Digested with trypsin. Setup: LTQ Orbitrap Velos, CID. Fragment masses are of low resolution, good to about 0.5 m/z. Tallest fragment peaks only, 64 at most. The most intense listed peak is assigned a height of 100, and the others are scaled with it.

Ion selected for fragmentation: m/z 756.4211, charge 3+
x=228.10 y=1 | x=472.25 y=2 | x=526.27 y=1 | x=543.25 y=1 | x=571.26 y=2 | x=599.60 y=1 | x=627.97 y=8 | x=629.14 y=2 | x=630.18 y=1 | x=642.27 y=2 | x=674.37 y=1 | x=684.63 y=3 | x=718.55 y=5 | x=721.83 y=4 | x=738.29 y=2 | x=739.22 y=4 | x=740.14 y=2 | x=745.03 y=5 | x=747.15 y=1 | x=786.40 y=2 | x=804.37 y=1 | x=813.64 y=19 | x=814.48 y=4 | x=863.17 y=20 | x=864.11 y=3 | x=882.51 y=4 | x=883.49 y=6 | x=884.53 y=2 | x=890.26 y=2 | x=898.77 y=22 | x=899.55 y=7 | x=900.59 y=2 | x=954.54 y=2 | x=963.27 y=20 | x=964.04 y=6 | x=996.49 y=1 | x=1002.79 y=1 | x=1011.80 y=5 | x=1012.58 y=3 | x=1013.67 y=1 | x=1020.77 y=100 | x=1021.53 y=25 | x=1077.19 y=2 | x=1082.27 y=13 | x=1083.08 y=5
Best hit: NLDEAVEELGLISGQKPLITK (confident, 99%)
Modified residues: none
Matched intensity: 66%
Backbone bonds with an ion: 8 of 20
Observed mass: 2266.241 Da
Ion assignments: 627.97 -> y12++, 684.63 -> y13++, 718.55 -> y20+++, 813.64 -> y15++, 863.17 -> y16++, 882.51 -> b8-H2O, 883.49 -> b8-NH3, 898.77 -> y17++, 963.27 -> y18++, 1011.80 -> y19-H2O++, 1020.77 -> y19++, 1077.19 -> y20++